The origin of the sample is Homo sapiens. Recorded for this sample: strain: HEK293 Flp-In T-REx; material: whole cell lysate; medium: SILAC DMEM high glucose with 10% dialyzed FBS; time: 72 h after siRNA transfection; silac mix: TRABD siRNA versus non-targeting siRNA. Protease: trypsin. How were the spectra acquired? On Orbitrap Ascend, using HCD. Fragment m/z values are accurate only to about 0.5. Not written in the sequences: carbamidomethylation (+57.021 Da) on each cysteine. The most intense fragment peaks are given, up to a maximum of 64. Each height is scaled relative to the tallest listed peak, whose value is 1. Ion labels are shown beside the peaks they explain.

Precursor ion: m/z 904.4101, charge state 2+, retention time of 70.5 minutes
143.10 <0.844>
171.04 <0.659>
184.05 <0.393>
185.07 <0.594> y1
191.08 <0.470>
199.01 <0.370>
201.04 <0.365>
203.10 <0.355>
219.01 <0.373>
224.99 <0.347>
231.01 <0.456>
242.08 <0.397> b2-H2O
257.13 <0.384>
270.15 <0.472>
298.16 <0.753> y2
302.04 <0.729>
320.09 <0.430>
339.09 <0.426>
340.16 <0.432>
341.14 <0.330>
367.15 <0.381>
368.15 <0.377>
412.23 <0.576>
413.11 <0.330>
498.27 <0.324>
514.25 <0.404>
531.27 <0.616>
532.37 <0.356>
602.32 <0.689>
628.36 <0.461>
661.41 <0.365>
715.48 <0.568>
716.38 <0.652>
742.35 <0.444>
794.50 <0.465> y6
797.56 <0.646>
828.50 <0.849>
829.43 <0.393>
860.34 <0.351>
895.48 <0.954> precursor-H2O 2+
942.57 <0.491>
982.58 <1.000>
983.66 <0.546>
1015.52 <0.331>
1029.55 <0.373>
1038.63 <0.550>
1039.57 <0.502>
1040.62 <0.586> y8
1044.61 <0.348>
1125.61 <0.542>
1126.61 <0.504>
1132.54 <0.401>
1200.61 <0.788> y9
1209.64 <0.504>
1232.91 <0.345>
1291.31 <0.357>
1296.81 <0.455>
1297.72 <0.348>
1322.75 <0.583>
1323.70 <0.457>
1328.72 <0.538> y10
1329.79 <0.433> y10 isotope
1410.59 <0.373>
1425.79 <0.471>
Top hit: QMGYQCFVSFFDLR[Label:13C(6)15N(4)] (fairly confident)
Elemental formula: C76[13C]6H116N16[15N]4O22S2 | Calculated mass: 1806.8097 Da | Intensity explained: 17% | Cleavages seen: 6 of 13